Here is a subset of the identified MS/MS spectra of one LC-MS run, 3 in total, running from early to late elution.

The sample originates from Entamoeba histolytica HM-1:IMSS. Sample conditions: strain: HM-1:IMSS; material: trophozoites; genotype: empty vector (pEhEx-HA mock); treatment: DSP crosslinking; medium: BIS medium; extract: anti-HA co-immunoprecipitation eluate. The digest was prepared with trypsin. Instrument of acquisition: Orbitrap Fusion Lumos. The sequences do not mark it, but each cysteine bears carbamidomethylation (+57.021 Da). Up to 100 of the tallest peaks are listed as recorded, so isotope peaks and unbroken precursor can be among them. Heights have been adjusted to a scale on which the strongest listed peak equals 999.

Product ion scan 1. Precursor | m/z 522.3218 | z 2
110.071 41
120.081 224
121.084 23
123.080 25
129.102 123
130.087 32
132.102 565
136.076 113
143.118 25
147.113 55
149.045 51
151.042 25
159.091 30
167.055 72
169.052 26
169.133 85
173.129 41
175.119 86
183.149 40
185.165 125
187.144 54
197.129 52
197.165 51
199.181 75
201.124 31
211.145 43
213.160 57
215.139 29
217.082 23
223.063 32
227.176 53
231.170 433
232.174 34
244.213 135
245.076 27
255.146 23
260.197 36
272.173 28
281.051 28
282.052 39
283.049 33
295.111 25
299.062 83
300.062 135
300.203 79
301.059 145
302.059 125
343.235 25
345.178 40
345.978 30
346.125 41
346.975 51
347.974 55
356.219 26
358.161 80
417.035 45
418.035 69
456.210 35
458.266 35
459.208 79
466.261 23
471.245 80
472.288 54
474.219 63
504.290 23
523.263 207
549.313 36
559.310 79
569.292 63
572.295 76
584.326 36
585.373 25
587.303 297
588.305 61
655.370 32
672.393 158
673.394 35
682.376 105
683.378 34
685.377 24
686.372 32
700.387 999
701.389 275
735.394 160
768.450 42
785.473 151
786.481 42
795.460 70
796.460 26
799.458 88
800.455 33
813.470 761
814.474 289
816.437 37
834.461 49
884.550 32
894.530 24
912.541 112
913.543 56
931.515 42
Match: KTDELLIVI
How sure: near certain
Other candidates: none found
Source protein: Autophagy protein 5 (EHI_022880, C4LUK1)
Taxon: Entamoeba histolytica
Ions assigned: y1 (132.102), int(LL-CO) (199.181), y2-H2O (213.160), int(TD) (217.082), int(LL) (227.176), y2 (231.170), y2 13C (232.174), int(DE) (245.076), b3 (345.178), int(TDE) (346.125), int(ELL) (356.219), int(DEL) (358.161), b4-H2O (456.210), int(TDEL) (459.208), int(DELL) (471.245), b4 (474.219), a5 (559.310), b5-H2O (569.292), b5 (587.303), b5 13C (588.305), a6 (672.393), a6 13C (673.394), b6-H2O (682.376), b6-H2O 13C (683.378), b6 (700.387), b6 13C (701.389), a7 (785.473), a7 13C (786.481), b7-H2O (795.460), b7-H2O 13C (796.460), b7 (813.470), b7 13C (814.474), a8 (884.550), b8-H2O (894.530), b8 (912.541), b8 13C (913.543)

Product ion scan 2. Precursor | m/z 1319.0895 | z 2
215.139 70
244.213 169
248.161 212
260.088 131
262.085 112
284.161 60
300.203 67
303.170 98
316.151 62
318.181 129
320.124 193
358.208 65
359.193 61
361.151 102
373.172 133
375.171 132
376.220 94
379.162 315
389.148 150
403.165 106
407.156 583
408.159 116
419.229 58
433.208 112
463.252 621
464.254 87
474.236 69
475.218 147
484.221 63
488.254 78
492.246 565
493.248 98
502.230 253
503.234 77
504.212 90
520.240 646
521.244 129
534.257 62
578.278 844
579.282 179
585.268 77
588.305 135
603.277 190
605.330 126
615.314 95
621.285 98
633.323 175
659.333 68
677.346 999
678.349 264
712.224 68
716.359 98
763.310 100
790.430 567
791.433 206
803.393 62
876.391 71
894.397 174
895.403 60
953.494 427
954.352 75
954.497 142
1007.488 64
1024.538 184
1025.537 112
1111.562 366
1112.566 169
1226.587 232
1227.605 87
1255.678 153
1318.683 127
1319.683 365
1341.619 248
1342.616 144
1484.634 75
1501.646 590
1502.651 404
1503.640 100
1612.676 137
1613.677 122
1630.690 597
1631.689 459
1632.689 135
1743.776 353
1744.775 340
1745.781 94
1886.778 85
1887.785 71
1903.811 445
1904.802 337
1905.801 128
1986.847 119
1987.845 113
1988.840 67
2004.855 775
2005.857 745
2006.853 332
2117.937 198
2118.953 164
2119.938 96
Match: ISDGFITCLECDDSAYIVDSQTK
How sure: near certain
Other candidates: none found
Source protein: Gal/GalNAc lectin subunit Igl2 (EHI_065330, C4M6L0)
Taxon: Entamoeba histolytica
Ions assigned: int(IT) (215.139), y2 (248.161), int(SDG) (260.088), int(TC) (262.085), b3 (316.151), int(GFI) (318.181), int(DGF) (320.124), y3-H2O (358.208), y3-NH3 (359.193), b4 (373.172), int(ITC) (375.171), y3 (376.220), int(CLE) (403.165), int(SDGF) (407.156), int(SDGF) 13C (408.159), int(GFIT) (419.229), int(DGFI) (433.208), y4 (463.252), y4 13C (464.254), int(ITCL) (488.254), a5 (492.246), a5 13C (493.248), b5-H2O (502.230), b5-H2O 13C (503.234), int(TCLE) (504.212), b5 (520.240), b5 13C (521.244), y5 (578.278), y5 13C (579.282), a6 (605.330), b6-H2O (615.314), b6 (633.323), y6-H2O (659.333), y6 (677.346), y6 13C (678.349), b7-H2O (716.359), y7 (790.430), y7 13C (791.433), b8-H2O (876.391), b8 (894.397), b8 13C (895.403), y8 (953.494), y8 13C (954.497), b9 (1007.488), y9 (1024.538), y9 13C (1025.537), y10 (1111.562), y10 13C (1112.566), y11 (1226.587), y12 (1341.619), y12 13C (1342.616), y13-NH3 (1484.634), y13 (1501.646), y13 13C (1502.651), y14-H2O (1612.676), y14-H2O 13C (1613.677), y14 (1630.690), y14 13C (1631.689), y14 13C2 (1632.689), y15 (1743.776), y15 13C (1744.775), y15 13C2 (1745.781), y16-NH3 (1886.778), y16-NH3 13C (1887.785), y16 (1903.811), y16 13C (1904.802), y16 13C2 (1905.801), y17-H2O (1986.847), y17-H2O 13C (1987.845), y17-H2O 13C2 (1988.840), y17 (2004.855), y17 13C (2005.857), y17 13C2 (2006.853), y18 (2117.937), y18 13C (2118.953)

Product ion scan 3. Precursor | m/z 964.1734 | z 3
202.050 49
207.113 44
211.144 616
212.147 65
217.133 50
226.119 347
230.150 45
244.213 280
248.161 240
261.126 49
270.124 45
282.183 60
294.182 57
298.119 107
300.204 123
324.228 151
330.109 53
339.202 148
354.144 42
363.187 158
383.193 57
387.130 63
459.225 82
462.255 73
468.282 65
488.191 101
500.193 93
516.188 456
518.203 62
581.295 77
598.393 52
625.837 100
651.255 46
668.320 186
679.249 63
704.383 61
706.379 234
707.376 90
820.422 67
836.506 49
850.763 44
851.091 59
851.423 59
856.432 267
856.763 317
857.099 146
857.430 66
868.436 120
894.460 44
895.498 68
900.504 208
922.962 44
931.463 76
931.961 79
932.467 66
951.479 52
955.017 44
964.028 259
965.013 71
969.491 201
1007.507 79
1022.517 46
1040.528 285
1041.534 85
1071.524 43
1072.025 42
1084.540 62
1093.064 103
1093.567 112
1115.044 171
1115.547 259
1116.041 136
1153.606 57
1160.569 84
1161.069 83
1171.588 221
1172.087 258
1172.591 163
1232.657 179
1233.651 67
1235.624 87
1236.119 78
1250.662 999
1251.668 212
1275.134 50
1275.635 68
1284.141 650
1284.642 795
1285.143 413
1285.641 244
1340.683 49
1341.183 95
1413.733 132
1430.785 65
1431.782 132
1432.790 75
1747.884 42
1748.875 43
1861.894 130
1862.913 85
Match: IPIPQISEIARPTQFDTYNPFVDTK
How sure: near certain
Other candidates: none found
Source protein: SMP-LTD domain-containing protein (EHI_181210, C4M5Z3)
Taxon: Entamoeba histolytica
Ions assigned: b2 (211.144), b2 13C (212.147), y2-H2O (230.150), y2 (248.161), b3 (324.228), int(IPQ) (339.202), y3 (363.187), int(PFVD) (459.225), y4 (462.255), y6 (706.379), y6 13C (707.376), y7 (820.422), y22+++ (856.432), y22+++ 13C (856.763), y22+++ 13C2 (857.099), y22+++ 13C3 (857.430), y18++ (1071.524), y18++ 13C (1072.025), y9 (1084.540), b19++ (1093.064), b19++ 13C (1093.567), y19++ (1115.044), y19++ 13C (1115.547), y19++ 13C2 (1116.041), y20++ (1171.588), y20++ 13C (1172.087), y20++ 13C2 (1172.591), y21++ (1235.624), y21++ 13C (1236.119), y22-H2O++ (1275.134), y22-H2O++ 13C (1275.635), y22++ (1284.141), y22++ 13C (1284.642), y22++ 13C2 (1285.143), y22++ 13C3 (1285.641), y23++ (1340.683), y23++ 13C (1341.183)